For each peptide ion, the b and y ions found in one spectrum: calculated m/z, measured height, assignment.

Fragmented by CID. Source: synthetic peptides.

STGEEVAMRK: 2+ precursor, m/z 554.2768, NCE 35
189.087 8 b2
246.108 2 b3
303.214 13 y2
367.205 4 y6++
375.151 11 b4
431.726 8 y7++
434.254 26 y3
460.237 100 y8++
481.224 8 b9++
504.194 13 b5
505.292 74 y4
510.761 30 y9++
603.262 4 b6
604.360 49 y5
674.299 4 b7
733.403 57 y6
862.445 8 y7
919.467 34 y8
961.441 40 b9

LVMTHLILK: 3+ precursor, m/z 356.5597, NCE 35
213.160 17 b2
312.216 3 y5++
362.739 2 y6++
428.260 100 y7++
477.794 17 y8++
486.365 1 y4
623.424 2 y5
724.472 1 y6

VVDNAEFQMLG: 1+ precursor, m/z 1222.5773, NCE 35
595.291 2 y5
628.294 2 b6
724.333 2 y6
775.362 5 b7
903.421 12 b8
1024.440 2 y9
1034.461 41 b9
1147.545 100 b10

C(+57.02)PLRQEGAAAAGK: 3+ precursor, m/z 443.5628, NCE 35
147.113 7 y1
204.134 7 y2
209.126 7 y5++
244.645 4 y6++
258.091 14 b2
264.142 7 b4++
275.171 14 y3
328.171 14 b5++
346.208 25 y4
371.175 18 b3
392.692 57 b6++
401.706 11 y9++
417.246 50 y5
421.203 25 b7++
456.721 11 b8++
479.757 54 y10++
488.283 18 y6
492.240 14 b9++
527.276 32 b4
536.299 100 y11++
545.304 75 y7
563.277 14 b11++
584.825 50 y12++
591.788 18 b12++
655.334 4 b5
674.347 11 y8
802.405 7 y9

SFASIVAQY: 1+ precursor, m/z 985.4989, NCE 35
306.145 3 b3
310.140 3 y2
381.177 3 y3
393.177 2 b4
480.245 18 y4
506.261 18 b5
593.329 5 y5
605.329 55 b6
676.366 52 b7
680.361 12 y6
751.398 12 y7
804.425 100 b8

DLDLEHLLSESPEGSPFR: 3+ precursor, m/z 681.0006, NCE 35
229.118 4 b2
253.640 2 y4++
282.150 1 y5++
322.187 4 y2
344.145 5 b3
395.198 100 y7++
419.240 17 y3
438.714 27 y8++
457.229 6 b4
475.253 5 b8++
503.235 3 y9++
506.272 13 y4
518.769 9 b9++
546.751 20 y10++
563.294 49 y5
583.290 11 b10++
586.272 9 b5
603.293 4 y11++
626.806 85 b11++
659.836 23 y12++
675.333 3 b12++
692.336 24 y6
723.331 5 b6
728.365 5 y13++
739.854 12 b13++
768.365 12 b14++
789.389 89 y7
792.886 10 y14++
811.881 13 b15++
836.415 10 b7
849.428 7 y15++
860.407 4 b16++
876.421 27 y8
906.942 21 y16++
933.941 6 b17++
949.499 36 b8
963.484 4 y17++
1005.464 3 y9
1036.531 9 b9
1092.496 4 y10
1165.573 18 b10
1252.606 35 b11

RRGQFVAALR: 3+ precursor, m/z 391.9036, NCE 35
157.108 4 b2++
175.119 29 y1
185.619 3 b3++
249.648 6 b4++
288.203 7 y2
323.183 6 b5++
359.240 21 y3
370.231 6 b3
372.717 22 b6++
408.235 18 b7++
430.277 100 y4
431.251 15 y8++
443.754 69 b8++
500.296 59 b9++
509.301 21 y9++
529.346 19 y5
676.414 5 y6
804.473 1 y7
861.494 2 y8
886.501 2 b8

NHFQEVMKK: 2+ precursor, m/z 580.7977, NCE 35
252.109 41 b2
253.162 7 y4++
275.208 8 y2
378.177 2 b6++
399.178 18 b3
406.248 11 y3
443.697 13 b7++
455.247 15 y7++
505.317 20 y4
507.745 13 b8++
523.776 38 y8++
527.236 23 b4
634.359 7 y5
656.279 13 b5
755.347 34 b6
762.418 28 y6
886.388 44 b7
909.486 100 y7
1014.483 41 b8

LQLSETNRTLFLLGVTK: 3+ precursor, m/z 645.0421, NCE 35
242.150 8 b2
355.234 3 b3
404.250 2 y4
517.334 3 y5
522.278 3 b9++
571.309 2 b5
578.820 6 b10++
630.419 6 y6
631.385 4 y11++
681.909 4 y12++
708.896 3 b12++
746.430 5 y13++
777.487 11 y7
789.946 25 y14++
846.488 100 y15++
910.517 5 y16++

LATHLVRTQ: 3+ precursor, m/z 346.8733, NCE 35
147.076 3 y1
185.128 8 b2
248.124 1 y2
268.663 3 b5++
308.692 6 y5++
377.222 8 y6++
396.248 1 b7++
404.225 5 y3
423.235 5 b4
427.746 70 y7++
446.772 3 b8++
463.264 100 y8++
503.294 6 y4
616.378 6 y5

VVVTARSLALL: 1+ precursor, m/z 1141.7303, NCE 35
399.260 3 b4
470.297 7 b5
626.398 32 b6
672.440 7 y6
713.430 14 b7
743.477 13 y7
826.515 13 b8
844.525 10 y8
897.552 40 b9
943.594 5 y9
1010.636 100 b10
1042.662 2 y10

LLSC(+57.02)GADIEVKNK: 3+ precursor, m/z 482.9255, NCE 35
227.175 9 b2
365.727 5 y6++
567.285 3 y10++
602.297 2 b6
610.801 100 y11++
667.343 7 y12++